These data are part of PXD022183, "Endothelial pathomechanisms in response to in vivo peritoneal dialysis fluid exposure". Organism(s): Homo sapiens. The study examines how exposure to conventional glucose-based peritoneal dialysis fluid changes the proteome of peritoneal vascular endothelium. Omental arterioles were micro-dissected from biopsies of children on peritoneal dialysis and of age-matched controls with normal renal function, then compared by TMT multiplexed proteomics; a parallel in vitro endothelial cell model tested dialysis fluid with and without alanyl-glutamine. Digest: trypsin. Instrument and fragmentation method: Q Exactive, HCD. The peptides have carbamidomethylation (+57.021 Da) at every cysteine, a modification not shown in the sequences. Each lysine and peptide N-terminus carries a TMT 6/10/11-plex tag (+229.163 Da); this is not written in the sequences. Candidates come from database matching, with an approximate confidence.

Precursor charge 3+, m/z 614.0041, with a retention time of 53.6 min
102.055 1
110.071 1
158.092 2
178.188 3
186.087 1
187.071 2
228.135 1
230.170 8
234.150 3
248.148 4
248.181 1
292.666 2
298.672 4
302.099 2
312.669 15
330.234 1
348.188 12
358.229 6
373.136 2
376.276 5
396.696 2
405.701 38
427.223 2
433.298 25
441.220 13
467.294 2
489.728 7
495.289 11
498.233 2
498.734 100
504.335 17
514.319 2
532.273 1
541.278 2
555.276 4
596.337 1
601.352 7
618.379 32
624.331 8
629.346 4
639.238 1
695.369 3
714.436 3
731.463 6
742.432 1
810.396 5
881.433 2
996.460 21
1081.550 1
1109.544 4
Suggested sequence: QHEADADLINAGK
Est. probability: 99%
Formula: C73[13C]8H132N20[15N]2O26; Theoretical neutral mass: 1838.9892 Da; Error: +0.7 ppm; Share of listed intensity explained: 93%; Backbone bonds with an ion: 12 of 12; Species: Homo sapiens; Neutral mass: 1838.990 Da
Peak identities: 102.055 (Imm-E), 110.071 (Imm-H), 158.092 (internal NA-CO), 186.087 (internal NA), 187.071 (internal AD), 228.135 (internal IN), 230.170 (whole tag), 248.148 (b2²⁺), 302.099 (internal DAD), 312.669 (b3²⁺), 330.234 (a1), 348.188 (b4²⁺), 358.229 (b1), 373.136 (internal ADAD), 376.276 (y1), 396.696 (b5-H2O²⁺), 405.701 (b5²⁺), 433.298 (y2), 441.220 (b6²⁺), 467.294 (a2), 489.728 (b7-H2O²⁺), 495.289 (b2), 498.734 (b7²⁺), 504.335 (y3), 555.276 (b8²⁺), 596.337 (a3), 601.352 (y4-NH3), 618.379 (y4), 624.331 (b3), 695.369 (b4), 714.436 (y5-NH3), 731.463 (y5), 810.396 (b5), 881.433 (b6), 996.460 (b7), 1081.550 (a8), 1109.544 (b8)